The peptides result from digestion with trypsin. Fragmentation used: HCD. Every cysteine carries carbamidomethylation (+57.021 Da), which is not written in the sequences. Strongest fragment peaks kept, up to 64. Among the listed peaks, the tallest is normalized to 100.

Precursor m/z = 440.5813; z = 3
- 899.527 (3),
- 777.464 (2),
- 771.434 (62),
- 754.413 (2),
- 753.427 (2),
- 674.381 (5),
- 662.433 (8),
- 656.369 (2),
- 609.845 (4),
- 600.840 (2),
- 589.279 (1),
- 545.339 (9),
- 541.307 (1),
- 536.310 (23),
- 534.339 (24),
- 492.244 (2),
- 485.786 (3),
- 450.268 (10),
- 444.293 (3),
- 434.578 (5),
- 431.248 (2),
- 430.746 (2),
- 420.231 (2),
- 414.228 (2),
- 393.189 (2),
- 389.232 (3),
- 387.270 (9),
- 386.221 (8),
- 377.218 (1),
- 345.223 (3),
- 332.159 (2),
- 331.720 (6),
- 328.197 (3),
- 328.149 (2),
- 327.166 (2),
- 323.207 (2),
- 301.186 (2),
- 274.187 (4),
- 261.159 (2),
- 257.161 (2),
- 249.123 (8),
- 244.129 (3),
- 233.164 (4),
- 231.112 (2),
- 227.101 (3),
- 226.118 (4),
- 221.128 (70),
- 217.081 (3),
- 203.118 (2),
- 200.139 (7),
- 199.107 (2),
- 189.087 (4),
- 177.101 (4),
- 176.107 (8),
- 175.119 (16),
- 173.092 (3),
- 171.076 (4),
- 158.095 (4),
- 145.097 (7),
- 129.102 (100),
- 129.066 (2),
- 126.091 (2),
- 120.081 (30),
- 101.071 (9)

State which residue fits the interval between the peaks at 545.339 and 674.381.
A difference of 129.042 is observed; it matches glutamate (E), residue mass 129.043.

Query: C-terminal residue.
R, that is, arginine.

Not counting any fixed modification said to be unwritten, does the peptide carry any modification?
The answer is yes: acetylation on K10.

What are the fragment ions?
175.119 is y(1) | 345.223 is y(2) | 444.293 is y(3) | 545.339 is y(4) | 674.381 is y(5) | 771.434 is y(6) | 386.221 is y(6)++ | 899.527 is y(7) | 450.268 is y(7)++ | 485.786 is y(8)++ | 536.310 is y(9)++ | 609.845 is y(10)++ | 249.123 is b(2) | 328.197 is y(2)-NH3 | 656.369 is y(5)-H2O | 753.427 is y(6)-H2O | 754.413 is y(6)-NH3 | 377.218 is y(6)-H2O++ | 600.840 is y(10)-H2O++ | 231.112 is b(2)-H2O | 332.159 is b(3)-H2O | 221.128 is a(2) | 434.578 is precursor-H2O+++ | 145.097 is internal-TA-CO | 173.092 is internal-TA | 199.107 is internal-PE-CO | 200.139 is internal-AK | 227.101 is internal-PE | 301.186 is internal-TAK | 328.149 is internal-PET | 120.081 is imm F | 126.091 is imm K(ac)-NH3

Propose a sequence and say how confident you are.
TFTAKPETVK[Acetyl]R (90%)

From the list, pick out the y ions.
y1, y2, y3, y4, y5, y6, y7, y8, y9 and y10.

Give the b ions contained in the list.
b2.

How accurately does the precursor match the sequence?
Error -1.8 ppm vs. calculated m/z 440.5821.